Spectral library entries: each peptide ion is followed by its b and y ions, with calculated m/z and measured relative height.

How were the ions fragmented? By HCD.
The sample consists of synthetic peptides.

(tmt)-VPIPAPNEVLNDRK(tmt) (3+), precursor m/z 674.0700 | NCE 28
266.692(0.22) "y2++"
329.239(1.00) "b1"
741.417(0.56) "y11++"
846.486(0.89) "y13++"

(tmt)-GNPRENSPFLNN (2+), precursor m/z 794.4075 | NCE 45
133.061(0.19) "y1"
247.104(0.13) "y2"
287.192(0.27) "b1"
401.235(1.00) "b2"
449.241(0.14) "b6++"
492.757(0.11) "b7++"
498.287(0.08) "b3"
541.283(0.15) "b8++"
614.817(0.13) "b9++"
654.388(0.05) "b4"
897.474(0.05) "b6"
984.506(0.04) "b7"
1187.580(0.02) "y10"
1228.627(0.02) "b9"

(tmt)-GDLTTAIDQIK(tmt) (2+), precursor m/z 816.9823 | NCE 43
287.192(0.10) "b1"
376.276(0.54) "y1"
402.219(1.00) "b2"
489.360(0.16) "y2"
515.303(0.24) "b3"
616.350(0.23) "b4"
617.418(0.22) "y3"
717.398(0.23) "b5"
732.445(0.10) "y4"
788.435(0.26) "b6"
845.529(0.05) "y5"
901.519(0.08) "b7"
916.567(0.05) "y6"
1016.546(0.23) "b8"
1118.662(0.02) "y8"
1144.605(0.07) "b9"
1231.746(0.01) "y9"
1257.689(0.02) "b10"

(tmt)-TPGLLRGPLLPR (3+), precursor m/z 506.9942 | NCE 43
175.119(0.65) "y1"
193.132(0.02) "y3++"
272.172(0.53) "y2"
298.200(0.06) "y5++"
331.218(0.88) "b1"
385.256(0.20) "y3"
404.761(0.03) "y7++"
434.284(0.16) "b6++"
461.303(0.02) "y8++"
462.795(0.28) "b7++"
485.292(1.00) "b3"
498.340(0.21) "y4"
511.321(0.10) "b8++"
546.356(0.08) "y10++"
567.863(0.31) "b9++"
594.882(0.35) "y11++"
595.393(0.54) "y5"
598.376(0.71) "b4"
624.406(0.08) "b10++"
652.414(0.93) "y6"
711.460(0.12) "b5"
1021.636(0.02) "b8"
1134.720(0.02) "b9"
1188.758(0.03) "y11"